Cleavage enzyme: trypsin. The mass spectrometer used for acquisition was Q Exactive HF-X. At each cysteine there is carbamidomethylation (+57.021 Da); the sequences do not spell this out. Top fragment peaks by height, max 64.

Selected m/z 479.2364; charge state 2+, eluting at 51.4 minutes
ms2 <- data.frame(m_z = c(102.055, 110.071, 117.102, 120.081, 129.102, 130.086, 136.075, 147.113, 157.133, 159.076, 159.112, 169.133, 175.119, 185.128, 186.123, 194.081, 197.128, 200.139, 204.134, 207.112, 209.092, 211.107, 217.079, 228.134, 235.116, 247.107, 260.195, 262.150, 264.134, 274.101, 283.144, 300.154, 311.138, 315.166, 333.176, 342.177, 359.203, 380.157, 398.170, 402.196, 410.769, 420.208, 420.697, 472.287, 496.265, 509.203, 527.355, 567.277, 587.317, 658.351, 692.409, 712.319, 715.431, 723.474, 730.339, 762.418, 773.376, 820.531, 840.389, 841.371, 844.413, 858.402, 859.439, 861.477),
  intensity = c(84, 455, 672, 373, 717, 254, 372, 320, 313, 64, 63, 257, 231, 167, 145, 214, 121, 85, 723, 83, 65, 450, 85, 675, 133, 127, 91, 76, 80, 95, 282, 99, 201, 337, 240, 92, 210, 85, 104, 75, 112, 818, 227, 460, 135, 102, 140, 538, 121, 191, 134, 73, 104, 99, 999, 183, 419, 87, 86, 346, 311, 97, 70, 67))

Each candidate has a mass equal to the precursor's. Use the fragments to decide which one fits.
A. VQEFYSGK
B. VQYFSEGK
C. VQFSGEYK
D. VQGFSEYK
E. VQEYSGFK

B, VQYFSEGK. Matched b and y fragment ions: 5 for A, 8 for B, 4 for C, 4 for D and 4 for E.

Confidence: very high, 99%
Explained peaks: imm. E 102.06 | imm. F 120.08 | y1-H2O+ 129.10 | y1-NH3+ 130.09 | imm. Y 136.08 | y1+ 147.11 | y2-H2O+ 186.12 | a2+ 200.14 | y2+ 204.13 | b2-NH3+ 211.11 | int SE 217.08 | b2+ 228.13 | int SEG 274.10 | int YF-CO 283.14 | int YF 311.14 | y3-H2O+ 315.17 | y3+ 333.18 | int YFS-H2O 380.16 | int YFS 398.17 | y4-H2O+ 402.20 | y4+ 420.21 | y7-H2O++ 420.70 | y5+ 567.28 | y6+ 730.34 | y7-H2O+ 840.39 | y7-NH3+ 841.37 | y7+ 858.40